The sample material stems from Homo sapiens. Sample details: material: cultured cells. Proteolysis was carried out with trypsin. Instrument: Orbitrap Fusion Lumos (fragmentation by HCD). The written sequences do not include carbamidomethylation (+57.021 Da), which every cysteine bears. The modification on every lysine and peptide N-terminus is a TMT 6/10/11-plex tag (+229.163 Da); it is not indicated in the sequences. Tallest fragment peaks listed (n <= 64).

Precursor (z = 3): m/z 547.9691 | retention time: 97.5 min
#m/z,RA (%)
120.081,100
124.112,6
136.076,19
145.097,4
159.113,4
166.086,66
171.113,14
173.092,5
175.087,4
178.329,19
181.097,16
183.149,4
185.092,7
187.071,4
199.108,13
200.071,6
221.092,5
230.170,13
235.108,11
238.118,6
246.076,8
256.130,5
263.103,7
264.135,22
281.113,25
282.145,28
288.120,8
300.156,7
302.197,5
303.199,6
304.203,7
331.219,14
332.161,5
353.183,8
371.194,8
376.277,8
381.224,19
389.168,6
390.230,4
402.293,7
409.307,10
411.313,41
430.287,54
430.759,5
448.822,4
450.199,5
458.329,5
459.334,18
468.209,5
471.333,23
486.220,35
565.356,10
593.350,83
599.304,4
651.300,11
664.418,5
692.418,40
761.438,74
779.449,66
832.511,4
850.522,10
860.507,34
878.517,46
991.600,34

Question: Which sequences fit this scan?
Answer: TVYVSVLPTTADF
Conf.: almost certain

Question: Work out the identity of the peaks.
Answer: 166.09 = y1; 281.11 = y2; 651.30 = y6; 331.22 = b1; 430.29 = b2; 593.35 = b3; 692.42 = b4; 779.45 = b5; 878.52 = b6; 991.60 = b7; 263.10 = y2-18; 761.44 = b5-18; 860.51 = b6-18; 402.29 = a2; 565.36 = a3; 664.42 = a4; 850.52 = a6; 145.10 = internal TA-28; 171.11 = internal PT-28; 173.09 = internal TA; 181.10 = internal PT-18; 187.07 = internal AD; 199.11 = internal PT; 282.15 = internal PTT-18; 288.12 = internal TAD; 300.16 = internal PTT; 371.19 = internal PTTA; 389.17 = internal TTAD; 486.22 = internal PTTAD; 120.08 = imm. F; 136.08 = imm. Y; 230.17 = cleaved tag

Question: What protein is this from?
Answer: Isoleucine--tRNA ligase, cytoplasmic (IARS1, P41252), residues 1250 to 1262.